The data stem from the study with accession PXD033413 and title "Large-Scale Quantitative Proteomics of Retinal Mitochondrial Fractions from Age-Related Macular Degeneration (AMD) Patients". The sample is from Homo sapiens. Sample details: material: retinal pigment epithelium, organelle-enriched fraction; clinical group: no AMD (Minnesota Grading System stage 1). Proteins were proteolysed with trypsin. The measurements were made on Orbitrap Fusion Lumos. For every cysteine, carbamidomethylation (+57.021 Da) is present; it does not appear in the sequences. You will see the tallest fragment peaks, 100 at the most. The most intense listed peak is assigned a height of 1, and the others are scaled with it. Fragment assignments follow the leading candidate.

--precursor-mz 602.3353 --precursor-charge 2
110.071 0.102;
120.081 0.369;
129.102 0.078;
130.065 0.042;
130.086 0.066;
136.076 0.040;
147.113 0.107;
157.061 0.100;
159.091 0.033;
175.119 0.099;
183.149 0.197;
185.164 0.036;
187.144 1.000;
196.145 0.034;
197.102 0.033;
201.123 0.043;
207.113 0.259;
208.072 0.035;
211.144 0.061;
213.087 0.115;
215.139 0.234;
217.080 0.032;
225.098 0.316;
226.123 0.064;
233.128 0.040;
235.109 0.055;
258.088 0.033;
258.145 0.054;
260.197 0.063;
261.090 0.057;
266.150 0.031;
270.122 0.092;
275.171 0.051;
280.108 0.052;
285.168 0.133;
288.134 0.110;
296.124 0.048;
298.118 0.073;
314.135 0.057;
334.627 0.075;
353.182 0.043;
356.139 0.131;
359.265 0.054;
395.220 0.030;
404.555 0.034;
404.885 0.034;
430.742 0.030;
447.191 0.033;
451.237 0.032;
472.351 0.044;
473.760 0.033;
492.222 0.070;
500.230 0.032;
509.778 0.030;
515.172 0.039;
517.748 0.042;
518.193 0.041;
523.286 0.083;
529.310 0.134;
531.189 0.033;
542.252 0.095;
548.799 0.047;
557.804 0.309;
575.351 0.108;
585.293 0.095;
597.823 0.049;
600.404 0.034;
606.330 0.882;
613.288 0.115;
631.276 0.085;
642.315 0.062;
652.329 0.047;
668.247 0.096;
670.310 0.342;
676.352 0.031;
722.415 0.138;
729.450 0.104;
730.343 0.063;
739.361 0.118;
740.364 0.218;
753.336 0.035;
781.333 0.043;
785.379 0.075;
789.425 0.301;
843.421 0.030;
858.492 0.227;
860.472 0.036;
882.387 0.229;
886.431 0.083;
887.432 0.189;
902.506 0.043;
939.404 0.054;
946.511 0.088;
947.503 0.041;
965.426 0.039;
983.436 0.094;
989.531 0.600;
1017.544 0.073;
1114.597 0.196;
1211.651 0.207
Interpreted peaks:
| m/z | ion |
|---|---|
| 147.113 | y1 |
| 260.197 | y2 |
| 359.265 | y3 |
| 472.351 | y4 |
| 600.404 | y5 |
| 729.450 | y6 |
| 858.492 | y7 |
| 989.531 | y8 |
| 215.139 | b2 |
| 129.102 | y1-H2O |
| 130.086 | y1-NH3 |
| 187.144 | a2 |
| 518.193 | int. MEEQ |
Peptide: TIMEEQLVLK [confident, 99%]
Formula: C53H94N12O17S | Theoretical neutral mass: 1202.6581 Da | Error: -1.7 ppm | Species: Homo sapiens | Neutral mass: 1202.656 Da | Stretches of unproven order: T1-I2
Another precursor seems to contribute: RQPCAGPDTPIPPASHFSLSLR/4 at m/z 601.81, with y1 175.119, b2 285.168, b4 542.252, y5 575.351, b5 613.288, b6 670.310, y6 722.415, b8 882.387, y8 946.511, b9 983.436, y9 1017.544, y10 1114.597, y11 1211.651